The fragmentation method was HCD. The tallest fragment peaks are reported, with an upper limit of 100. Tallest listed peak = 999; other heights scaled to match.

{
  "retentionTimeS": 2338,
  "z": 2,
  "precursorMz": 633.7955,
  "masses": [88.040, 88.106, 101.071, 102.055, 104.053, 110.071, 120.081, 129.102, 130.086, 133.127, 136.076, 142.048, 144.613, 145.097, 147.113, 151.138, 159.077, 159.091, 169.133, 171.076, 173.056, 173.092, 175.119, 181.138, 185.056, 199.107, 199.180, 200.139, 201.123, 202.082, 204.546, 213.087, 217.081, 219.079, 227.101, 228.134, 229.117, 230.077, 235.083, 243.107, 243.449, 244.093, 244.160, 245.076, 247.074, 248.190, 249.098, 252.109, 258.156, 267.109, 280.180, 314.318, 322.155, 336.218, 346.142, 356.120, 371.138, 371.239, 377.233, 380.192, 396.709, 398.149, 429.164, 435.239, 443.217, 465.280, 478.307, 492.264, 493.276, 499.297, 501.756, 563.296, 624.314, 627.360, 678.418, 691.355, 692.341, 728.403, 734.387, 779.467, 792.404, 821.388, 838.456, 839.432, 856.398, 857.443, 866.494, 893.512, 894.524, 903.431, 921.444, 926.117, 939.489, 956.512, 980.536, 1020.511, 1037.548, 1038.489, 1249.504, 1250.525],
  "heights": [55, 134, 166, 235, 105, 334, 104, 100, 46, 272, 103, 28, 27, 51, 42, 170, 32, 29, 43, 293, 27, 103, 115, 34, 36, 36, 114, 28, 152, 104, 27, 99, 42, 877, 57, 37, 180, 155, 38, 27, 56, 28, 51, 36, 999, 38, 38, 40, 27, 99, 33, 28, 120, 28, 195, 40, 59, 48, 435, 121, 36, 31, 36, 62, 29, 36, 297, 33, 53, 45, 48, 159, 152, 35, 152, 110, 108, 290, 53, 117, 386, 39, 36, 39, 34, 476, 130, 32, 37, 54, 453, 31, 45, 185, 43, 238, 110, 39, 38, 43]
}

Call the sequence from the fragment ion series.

Precursor m/z = 633.7955, charge = 2+, neutral mass = 1265.576 Da.

y series read C-terminus first; origin at water plus a proton (19.018):
y1 175.119: +156.101 = R
y2 322.155: +147.036 = M(+15.99)
y3 435.239: +113.084 = L/I
y4 563.296: +128.057 = Q
y5 691.355: +128.059 = Q
y6 792.404: +101.049 = T
y7 921.444: +129.040 = E
y8 1020.511: +99.067 = V
Last y ion to whole peptide (MH+): 246.07 = maybe D + M; order not shown

b series, reading in from the N-terminus, initial value a proton (1.007):
b2 247.074: +246.067 = maybe D + M; order not shown
b3 346.142: +99.068 = V

Partial sequence: [gap 246.067]VETQQLM[+15.9949]R. Read L as L or I.

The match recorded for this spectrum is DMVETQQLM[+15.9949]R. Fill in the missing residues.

DM accounts for the 246.067 gap (calc. 246.067).
The whole peptide comes to 1265.574 Da, against 1265.576 measured.

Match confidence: very high
Assignments: a1 at 88.040; imm. Q at 101.071; imm. E at 102.055; imm. M at 104.053; y1 at 175.119; a2 at 219.079; b2 at 247.074; y2-CH4SO at 258.156; y2 at 322.155; b3 at 346.142; y3-CH4SO at 371.239; y6(2+) at 396.709; y3 at 435.239; y4-CH4SO at 499.297; y8-H2O(2+) at 501.756; y4 at 563.296; y5-CH4SO at 627.360; y5 at 691.355; y6-CH4SO at 728.403; y6 at 792.404; y7-CH4SO at 857.443; y7-H2O at 903.431; y7 at 921.444; y8-CH4SO at 956.512; y8 at 1020.511